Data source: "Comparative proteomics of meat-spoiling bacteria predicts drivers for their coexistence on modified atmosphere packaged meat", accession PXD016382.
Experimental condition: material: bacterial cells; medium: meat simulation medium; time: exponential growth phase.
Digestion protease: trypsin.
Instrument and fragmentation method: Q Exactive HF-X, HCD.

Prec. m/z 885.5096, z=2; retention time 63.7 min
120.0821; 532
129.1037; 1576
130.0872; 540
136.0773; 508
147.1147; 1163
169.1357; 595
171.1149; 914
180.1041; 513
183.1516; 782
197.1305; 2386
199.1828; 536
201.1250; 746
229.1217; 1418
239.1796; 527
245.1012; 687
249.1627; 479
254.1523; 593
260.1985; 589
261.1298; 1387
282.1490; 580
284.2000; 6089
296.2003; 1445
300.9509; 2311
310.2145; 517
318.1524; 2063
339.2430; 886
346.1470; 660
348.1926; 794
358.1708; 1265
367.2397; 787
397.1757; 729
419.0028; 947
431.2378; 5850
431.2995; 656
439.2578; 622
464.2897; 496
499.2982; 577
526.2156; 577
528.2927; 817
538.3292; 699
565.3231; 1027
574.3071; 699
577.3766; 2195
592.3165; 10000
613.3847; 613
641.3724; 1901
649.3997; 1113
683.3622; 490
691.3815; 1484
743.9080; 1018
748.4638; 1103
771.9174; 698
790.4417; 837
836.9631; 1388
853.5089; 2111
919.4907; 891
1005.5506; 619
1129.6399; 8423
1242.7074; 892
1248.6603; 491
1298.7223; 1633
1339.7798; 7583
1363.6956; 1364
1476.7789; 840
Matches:
1) LGLM(ox)PLPLEVVPFGSGK (prob. 0.99)
Molecular formula: C83H136N18O22S
Calculated mass: 1768.9797 Da
Error: +14.1 ppm
Bond coverage: 10 of 16
Observed mass: 1769.005 Da
Order not shown by the fragments: L1-G2, P7-L8, E9-V10, P12-F13, G14-G16
Peak labels: 120.0821 is F immonium; 129.1037 is y1-18; 130.0872 is y1-17; 147.1147 is y1; 169.1357 is internal VP-28; 171.1149 is b2; 197.1305 is internal VP; 201.1250 is internal EV-28; 229.1217 is internal EV; 261.1298 is internal LM(ox); 284.2000 is b3; 296.2003 is internal VVP; 318.1524 is internal GLM(ox); 348.1926 is y4; 367.2397 is b4-64; 431.2378 is b4; 439.2578 is internal PLEV; 464.2897 is b5-64; 528.2927 is b5; 538.3292 is internal PLEVV; 565.3231 is y11^2+; 574.3071 is y6-18; 577.3766 is b6-64; 592.3165 is y6; 613.3847 is a6; 641.3724 is b6; 649.3997 is internal PLPLEV; 691.3815 is y7; 743.9080 is y14^2+; 853.5089 is parent-64^2+; 919.4907 is y9; 1129.6399 is y11; 1339.7798 is y13